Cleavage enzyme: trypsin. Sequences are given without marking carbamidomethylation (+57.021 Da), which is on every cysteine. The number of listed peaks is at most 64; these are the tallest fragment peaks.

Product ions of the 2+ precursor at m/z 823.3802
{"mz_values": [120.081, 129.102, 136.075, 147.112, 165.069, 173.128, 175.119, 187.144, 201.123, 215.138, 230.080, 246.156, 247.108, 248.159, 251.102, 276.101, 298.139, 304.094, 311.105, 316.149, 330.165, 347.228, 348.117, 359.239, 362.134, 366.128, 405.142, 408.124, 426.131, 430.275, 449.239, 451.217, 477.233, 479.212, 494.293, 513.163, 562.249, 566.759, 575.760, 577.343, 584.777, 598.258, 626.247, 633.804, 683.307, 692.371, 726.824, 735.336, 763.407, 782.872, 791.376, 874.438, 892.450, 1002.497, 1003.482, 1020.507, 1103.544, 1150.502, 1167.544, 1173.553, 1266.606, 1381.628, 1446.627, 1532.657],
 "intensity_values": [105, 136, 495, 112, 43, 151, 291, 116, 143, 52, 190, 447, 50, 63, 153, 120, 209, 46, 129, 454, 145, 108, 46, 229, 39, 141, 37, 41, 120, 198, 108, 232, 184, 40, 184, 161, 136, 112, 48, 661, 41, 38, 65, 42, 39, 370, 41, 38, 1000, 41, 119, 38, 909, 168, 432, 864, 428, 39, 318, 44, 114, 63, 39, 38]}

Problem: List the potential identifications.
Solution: ISDYM[+15.9949]QEADFAIAR
Posterior probability: 99%
Not ruled out: none in contention

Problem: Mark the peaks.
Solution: 175.119: y_1; 246.156: y_2; 359.239: y_3; 430.275: y_4; 577.343: y_5; 692.371: y_6; 763.407: y_7; 892.450: y_8; 1020.507: y_9; 1167.544: y_10; 1532.657: y_13; 201.123: b_2; 316.149: b_3; 479.212: b_4; 626.247: b_5; 874.438: y_8-H2O; 1002.497: y_9-H2O; 1003.482: y_9-NH3; 1103.544: y_10-CH4SO; 575.760: y_10-NH3++; 1266.606: y_11-CH4SO; 1381.628: y_12-CH4SO; 298.139: b_3-H2O; 562.249: b_5-CH4SO; 173.128: a_2; 451.217: a_4; 791.376: precursor-CH4SO++; 276.101: internal M[+15.9949]Q; 311.105: internal YM[+15.9949]; 348.117: internal SDY-H2O; 366.128: internal SDY; 405.142: internal M[+15.9949]QE; 426.131: internal DYM[+15.9949]; 513.163: internal SDYM[+15.9949]; 120.081: imm F; 136.075: imm Y

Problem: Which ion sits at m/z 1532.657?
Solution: The annotation at m/z 1532.657 is y_13, which stands for the last 13 residues (SDYMQEADFAIAR), charge 1+.

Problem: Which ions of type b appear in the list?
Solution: b2, b3, b4 and b5.